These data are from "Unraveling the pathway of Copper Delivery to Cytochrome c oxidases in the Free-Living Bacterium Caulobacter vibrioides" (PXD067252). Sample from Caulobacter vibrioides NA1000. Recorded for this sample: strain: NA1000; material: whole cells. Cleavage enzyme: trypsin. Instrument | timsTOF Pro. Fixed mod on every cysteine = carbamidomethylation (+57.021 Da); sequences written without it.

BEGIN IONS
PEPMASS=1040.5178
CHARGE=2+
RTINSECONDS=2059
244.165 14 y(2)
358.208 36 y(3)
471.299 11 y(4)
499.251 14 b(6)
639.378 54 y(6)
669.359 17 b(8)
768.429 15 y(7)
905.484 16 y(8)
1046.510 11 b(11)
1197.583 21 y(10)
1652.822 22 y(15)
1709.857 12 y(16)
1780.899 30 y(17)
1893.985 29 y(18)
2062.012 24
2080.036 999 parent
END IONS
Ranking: {"GEIAGAGLDVYEHEPAINPK": 0.99}
Modifications: none | Precursor mass error: -3.0 ppm | Cleavages seen: 14 of 19 | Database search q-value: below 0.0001 | Source protein: Gluconate 2-dehydrogenase/glyoxylate reductase/hydroxypyruvate reductase (CCNA_03838, A0A0H3CE75) | Order not shown by the fragments: G1-E2, G7-L8, D9-V10, P15-A16, P19-K20